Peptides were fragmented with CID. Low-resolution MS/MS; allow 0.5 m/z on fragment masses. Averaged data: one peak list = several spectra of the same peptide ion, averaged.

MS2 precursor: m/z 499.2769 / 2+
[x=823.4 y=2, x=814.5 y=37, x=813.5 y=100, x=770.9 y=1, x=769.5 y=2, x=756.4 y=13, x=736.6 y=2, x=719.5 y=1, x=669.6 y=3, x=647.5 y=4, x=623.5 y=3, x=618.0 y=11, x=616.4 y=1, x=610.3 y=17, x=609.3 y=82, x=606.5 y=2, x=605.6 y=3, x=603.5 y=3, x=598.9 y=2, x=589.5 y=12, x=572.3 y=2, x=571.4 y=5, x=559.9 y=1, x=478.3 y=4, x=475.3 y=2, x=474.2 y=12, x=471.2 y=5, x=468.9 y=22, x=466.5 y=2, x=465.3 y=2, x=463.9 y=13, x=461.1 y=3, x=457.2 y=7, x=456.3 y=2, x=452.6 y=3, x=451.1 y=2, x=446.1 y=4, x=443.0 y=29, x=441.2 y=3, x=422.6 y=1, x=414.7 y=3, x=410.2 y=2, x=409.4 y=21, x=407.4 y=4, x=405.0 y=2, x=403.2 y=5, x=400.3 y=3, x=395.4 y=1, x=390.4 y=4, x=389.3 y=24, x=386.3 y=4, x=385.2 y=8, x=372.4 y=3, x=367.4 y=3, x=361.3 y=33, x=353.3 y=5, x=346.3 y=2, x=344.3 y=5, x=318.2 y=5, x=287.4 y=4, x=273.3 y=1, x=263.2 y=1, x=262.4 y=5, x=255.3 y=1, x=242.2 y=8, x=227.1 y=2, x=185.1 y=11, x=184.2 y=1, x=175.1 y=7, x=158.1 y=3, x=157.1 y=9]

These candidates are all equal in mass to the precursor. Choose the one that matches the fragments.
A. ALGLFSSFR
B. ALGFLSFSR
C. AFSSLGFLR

Pick B, ALGFLSFSR. Matched b and y ion counts: 10 for A, 14 for B and 6 for C.

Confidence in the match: 0.99
Fragment annotation: 157.1 a(2) or y(1)-H2O, 175.1 y(1), 185.1 b(2), 242.2 b(3), 262.4 y(2), 389.3 b(4), 390.4 b(4) iso1, 409.4 y(3), 410.2 y(3) iso1, 463.9 y(8)^2, 478.3 y(4)-H2O, 571.4 b(6)-H2O, 572.3 b(6)-H2O iso1, 589.5 b(6), 609.3 y(5), 610.3 y(5) iso1, 736.6 b(7), 756.4 y(6), 813.5 y(7), 814.5 y(7) iso1, 823.4 b(8)